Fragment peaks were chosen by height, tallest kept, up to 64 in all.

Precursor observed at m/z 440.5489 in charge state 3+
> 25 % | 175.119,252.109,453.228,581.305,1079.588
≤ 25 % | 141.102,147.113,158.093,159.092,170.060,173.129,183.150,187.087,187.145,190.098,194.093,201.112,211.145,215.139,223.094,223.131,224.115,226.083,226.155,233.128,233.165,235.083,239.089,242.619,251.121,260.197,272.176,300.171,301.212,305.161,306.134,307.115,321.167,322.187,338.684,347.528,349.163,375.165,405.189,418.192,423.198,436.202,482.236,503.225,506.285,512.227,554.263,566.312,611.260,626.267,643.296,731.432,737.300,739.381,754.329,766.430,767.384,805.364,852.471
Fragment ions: 175.119: y(1) +R, 322.187: y(2) +F, 453.228: y(3) +M, 566.312: y(4) +I, 252.109: b(2) +NH, 349.163: b(3) +P, 512.227: b(4) +Y, 626.267: b(5) +N, 754.329: b(6) +Q, 158.093: y(1)-NH3, 305.161: y(2)-NH3, 436.202: y(3)-NH3, 235.083: b(2)-NH3, 737.300: b(6)-NH3, 224.115: a(2), 321.167: a(3), 375.165: internal PYN, 503.225: internal PYNQ
Sequence: NHPYNQIMFR (confidence 99%)
Modifications: none
Monoisotopic mass: 1318.6241 Da
Bonds covered: 8 of 9
Protein: Antiviral innate immune response receptor RIG-I (Rigi, Q6Q899)
Taxon: Mus musculus
Observed mass: 1318.625 Da
Order taken from the database: N1-H2

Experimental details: The sample is from Mus musculus. The sample: material: RNA pull-down eluate from differentiated neuronal cell lysate; extract: desthiobiotinylated RNA affinity purification. Proteolysis was carried out with trypsin. Tandem mass spectra were obtained on Q Exactive HF. The peak lists were processed by MaxQuant, which moves fragments of known charge to their 1+ m/z.